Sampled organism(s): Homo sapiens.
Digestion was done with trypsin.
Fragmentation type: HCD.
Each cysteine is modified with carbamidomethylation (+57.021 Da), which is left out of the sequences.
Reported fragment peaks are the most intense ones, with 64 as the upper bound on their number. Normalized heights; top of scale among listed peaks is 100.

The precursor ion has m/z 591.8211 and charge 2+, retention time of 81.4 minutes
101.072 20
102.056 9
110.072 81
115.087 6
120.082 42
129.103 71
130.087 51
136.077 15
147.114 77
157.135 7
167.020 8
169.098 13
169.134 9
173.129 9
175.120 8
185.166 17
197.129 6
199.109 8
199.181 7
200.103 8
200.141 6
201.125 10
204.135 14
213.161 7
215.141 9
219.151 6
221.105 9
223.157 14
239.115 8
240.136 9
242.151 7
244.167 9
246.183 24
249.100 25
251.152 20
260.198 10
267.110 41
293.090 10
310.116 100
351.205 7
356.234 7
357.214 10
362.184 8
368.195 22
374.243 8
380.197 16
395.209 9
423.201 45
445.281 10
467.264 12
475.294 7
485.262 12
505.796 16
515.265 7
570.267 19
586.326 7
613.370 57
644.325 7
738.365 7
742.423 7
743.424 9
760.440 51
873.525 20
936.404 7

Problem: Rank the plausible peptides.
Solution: (carb)-EHLFPAAQVK (very strong, 99%)

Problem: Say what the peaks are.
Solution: 147.114 -> y1 | 246.183 -> y2 | 374.243 -> y3 | 445.281 -> y4 | 613.370 -> y6 | 760.440 -> y7 | 873.525 -> y8 | 505.796 -> y9++ | 310.116 -> b2 | 423.201 -> b3 | 570.267 -> b4 | 738.365 -> b6 | 129.103 -> y1-H2O | 130.087 -> y1-NH3 | 356.234 -> y3-H2O | 357.214 -> y3-NH3 | 395.209 -> a3 | 169.098 -> PA internal | 200.103 -> AQ internal | 223.157 -> HL-CO internal | 240.136 -> PAA internal | 251.152 -> HL internal | 368.195 -> PAAQ internal | 467.264 -> PAAQV internal | 101.072 -> imm. Q | 102.056 -> imm. E | 110.072 -> imm. H | 120.082 -> imm. F

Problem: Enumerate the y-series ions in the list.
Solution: y1, y2, y3, y4, y6, y7, y8 and y9.